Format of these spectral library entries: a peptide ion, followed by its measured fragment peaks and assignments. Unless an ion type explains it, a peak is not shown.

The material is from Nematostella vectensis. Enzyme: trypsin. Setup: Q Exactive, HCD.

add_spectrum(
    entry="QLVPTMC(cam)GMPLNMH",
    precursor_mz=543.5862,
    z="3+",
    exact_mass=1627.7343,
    mass_to_charge=[133.043, 156.077, 169.133, 171.113, 181.097, 183.149, 185.165, 197.128, 199.107, 211.144, 213.160, 214.155, 218.059, 224.139, 225.124, 228.133, 242.149, 269.107, 287.118, 306.152, 312.137, 313.223, 323.208, 324.190, 325.187, 330.147, 341.218, 349.099, 384.133, 401.159, 456.230, 497.223, 514.242, 521.308, 539.320, 594.275, 611.297, 652.351, 670.358, 742.337, 799.360, 869.400, 870.389, 887.406, 959.384],
    RelativeIntensity=[346, 621, 31, 31, 153, 286, 181, 94, 129, 204, 94, 128, 127, 90, 32, 26, 241, 32, 238, 489, 70, 25, 110, 37, 798, 26, 389, 88, 34, 284, 212, 24, 172, 218, 281, 83, 999, 31, 41, 40, 119, 100, 64, 124, 23],
    ann=["immonium C(cam)", "y1", "VP-CO internal", "PT-CO internal", "PT-H2O internal", "PL-CO internal", "LV-CO internal", "VP internal", "PT internal", "PL internal", "LV internal", "a2", "C(cam)G internal", "b2-H2O", "b2-NH3", "LN internal", "b2", "y2-H2O", "y2", "y5++", "PTM-H2O internal", "a3", "b3-H2O", "b3-NH3", "PLN internal", "PTM internal", "b3", "MC(cam)G internal", "y3-NH3", "y3", "MPLN internal", "y4-NH3", "y4", "b5-H2O", "b5", "y5-NH3", "y5", "b6-H2O", "b6", "y6", "y7", "b8-H2O", "b8-NH3", "b8", "y8"]
)
Estimated probability: 99%

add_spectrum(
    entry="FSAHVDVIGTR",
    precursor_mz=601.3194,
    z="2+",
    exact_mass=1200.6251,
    mass_to_charge=[86.097, 110.071, 112.087, 120.081, 158.092, 175.119, 181.108, 207.112, 209.103, 209.139, 217.096, 235.107, 237.133, 278.126, 288.133, 296.134, 308.170, 316.160, 333.187, 395.202, 415.209, 443.203, 446.269, 448.751, 484.271, 514.276, 524.258, 527.784, 542.272, 545.340, 592.312, 657.294, 660.369, 756.354, 759.435, 896.490, 967.524],
    RelativeIntensity=[262, 590, 22, 252, 32, 291, 50, 96, 244, 136, 133, 89, 93, 28, 33, 84, 87, 34, 132, 25, 274, 305, 112, 999, 325, 130, 29, 288, 130, 311, 120, 79, 825, 35, 854, 235, 104],
    ann=["immonium L/I", "immonium H", "immonium R-NH3", "immonium F", "y1-NH3", "y1", "AH-CO internal", "a2", "AH internal", "HV-CO internal", "b2-H2O", "b2", "HV internal", "SAH-H2O internal", "b3-H2O", "SAH internal", "AHV internal", "y3-NH3", "y3", "SAHV internal", "a4", "b4", "y4", "y8++", "y9++", "a5", "b5-H2O", "y10++", "b5", "y5", "parent-H2O++", "b6", "y6", "b7", "y7", "y8", "y9"]
)
Estimated probability: 99%